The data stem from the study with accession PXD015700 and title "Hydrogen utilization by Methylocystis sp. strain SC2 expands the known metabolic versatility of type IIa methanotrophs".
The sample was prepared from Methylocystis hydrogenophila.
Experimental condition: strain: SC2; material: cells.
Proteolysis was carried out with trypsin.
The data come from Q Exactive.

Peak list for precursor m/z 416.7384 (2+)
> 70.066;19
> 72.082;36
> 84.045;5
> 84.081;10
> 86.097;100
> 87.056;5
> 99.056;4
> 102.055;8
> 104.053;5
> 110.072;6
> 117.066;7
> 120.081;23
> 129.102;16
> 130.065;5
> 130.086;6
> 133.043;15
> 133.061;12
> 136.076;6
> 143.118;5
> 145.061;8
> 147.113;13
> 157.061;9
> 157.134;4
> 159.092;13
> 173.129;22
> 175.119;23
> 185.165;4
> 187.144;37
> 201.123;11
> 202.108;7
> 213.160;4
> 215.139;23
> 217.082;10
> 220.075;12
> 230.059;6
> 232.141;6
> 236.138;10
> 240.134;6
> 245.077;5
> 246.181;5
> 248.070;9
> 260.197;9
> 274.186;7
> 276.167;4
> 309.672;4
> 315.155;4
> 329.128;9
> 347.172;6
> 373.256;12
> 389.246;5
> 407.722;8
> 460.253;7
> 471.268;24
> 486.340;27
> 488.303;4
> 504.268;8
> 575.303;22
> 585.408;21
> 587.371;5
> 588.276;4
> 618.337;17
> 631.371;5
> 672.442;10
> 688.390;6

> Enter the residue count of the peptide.
7 residues long.

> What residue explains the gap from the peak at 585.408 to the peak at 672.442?
Gap 87.034: serine (S), residue mass 87.032.

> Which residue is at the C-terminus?
The residue is arginine (R).

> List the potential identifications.
1. C[Carbamidomethyl]SVLVVR | near certain

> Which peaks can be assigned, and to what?
m/z 72.082: immonium V
m/z 86.097: immonium L/I
m/z 133.043: a1
m/z 175.119: y1
m/z 220.075: a2
m/z 230.059: b2-H2O
m/z 248.070: b2
m/z 274.186: y2
m/z 329.128: b3-H2O
m/z 373.256: y3
m/z 486.340: y4
m/z 585.408: y5
m/z 672.442: y6